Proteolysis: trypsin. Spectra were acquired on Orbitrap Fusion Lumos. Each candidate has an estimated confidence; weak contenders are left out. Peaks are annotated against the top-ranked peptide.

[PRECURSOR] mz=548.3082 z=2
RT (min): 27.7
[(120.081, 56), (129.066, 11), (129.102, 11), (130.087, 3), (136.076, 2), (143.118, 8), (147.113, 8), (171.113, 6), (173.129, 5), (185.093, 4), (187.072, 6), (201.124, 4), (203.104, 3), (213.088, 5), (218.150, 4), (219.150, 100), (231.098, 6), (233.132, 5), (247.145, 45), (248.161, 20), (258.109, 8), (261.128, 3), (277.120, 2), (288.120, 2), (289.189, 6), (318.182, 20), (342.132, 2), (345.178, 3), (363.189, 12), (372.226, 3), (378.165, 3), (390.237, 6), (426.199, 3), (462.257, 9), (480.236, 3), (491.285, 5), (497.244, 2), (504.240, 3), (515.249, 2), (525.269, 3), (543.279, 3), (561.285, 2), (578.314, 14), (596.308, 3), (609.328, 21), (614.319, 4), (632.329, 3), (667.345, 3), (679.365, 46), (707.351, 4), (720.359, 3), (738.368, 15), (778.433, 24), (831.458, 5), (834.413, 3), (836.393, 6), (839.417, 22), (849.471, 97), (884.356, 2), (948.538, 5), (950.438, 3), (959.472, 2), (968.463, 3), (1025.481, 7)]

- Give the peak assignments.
  y1 +K = 147.113, y2 +A = 218.150, y3 +A = 289.189, y4 +T = 390.237, y5 +T = 491.285, y6 +S = 578.314, y7 +T = 679.365, y8 +V = 778.433, y9 +A = 849.471, y10 +V = 948.538, b2 +FV = 247.145, b3 +A = 318.182, y1-H2O = 129.102, y1-NH3 = 130.087, y2-NH3 = 201.124, y4-H2O = 372.226, y6-NH3 = 561.285, y9-H2O = 831.458, a2 = 219.150, int. VA-CO = 143.118, int. VA = 171.113, int. TT-H2O = 185.093, int. TT = 203.104, int. TTAA = 345.178, Imm-F = 120.081

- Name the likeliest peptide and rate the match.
  FVAVTSTTAAK, probability 99%

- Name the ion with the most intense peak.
  Ion a2 is the peak at m/z 219.150: the first 2 residues (FV), charge 1+, minus CO.

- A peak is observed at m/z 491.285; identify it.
  The annotation at m/z 491.285 is y5, which stands for the last 5 residues (TTAAK), charge 1+.

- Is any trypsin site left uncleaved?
  Zero.

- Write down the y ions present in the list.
  y1, y2, y3, y4, y5, y6, y7, y8, y9 and y10.